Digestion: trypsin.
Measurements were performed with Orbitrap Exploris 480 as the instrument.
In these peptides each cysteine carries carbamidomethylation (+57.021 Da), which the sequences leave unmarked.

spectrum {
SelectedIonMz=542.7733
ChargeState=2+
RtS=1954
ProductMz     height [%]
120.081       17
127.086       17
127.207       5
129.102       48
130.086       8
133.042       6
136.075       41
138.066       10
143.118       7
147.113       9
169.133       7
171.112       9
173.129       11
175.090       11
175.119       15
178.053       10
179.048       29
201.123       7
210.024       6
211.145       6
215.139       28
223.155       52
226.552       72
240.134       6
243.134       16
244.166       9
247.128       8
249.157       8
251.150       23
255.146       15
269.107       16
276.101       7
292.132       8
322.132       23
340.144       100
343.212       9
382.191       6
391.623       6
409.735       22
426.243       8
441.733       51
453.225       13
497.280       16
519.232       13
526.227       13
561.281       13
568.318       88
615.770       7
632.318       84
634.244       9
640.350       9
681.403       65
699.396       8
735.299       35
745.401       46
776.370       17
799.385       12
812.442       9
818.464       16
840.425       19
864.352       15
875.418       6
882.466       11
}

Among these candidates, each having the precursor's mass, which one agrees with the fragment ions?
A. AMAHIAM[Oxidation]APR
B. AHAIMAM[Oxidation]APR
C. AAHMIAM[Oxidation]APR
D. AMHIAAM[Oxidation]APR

AMHIAAM[Oxidation]APR, labeled D. Number of matched b and y ions: 5 for A, 3 for B, 3 for C and 9 for D.

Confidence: 0.99
Ions assigned:
175.119 → y1
343.212 → y3
561.281 → y5
632.318 → y6
745.401 → y7
882.466 → y8
441.733 → y8^2+
340.144 → b3
453.225 → b4
255.146 → y2-NH3
426.243 → y4-CH4SO
497.280 → y5-CH4SO
568.318 → y6-CH4SO
681.403 → y7-CH4SO
818.464 → y8-CH4SO
409.735 → y8-CH4SO^2+
322.132 → b3-H2O
175.090 → a2
382.191 → int MHI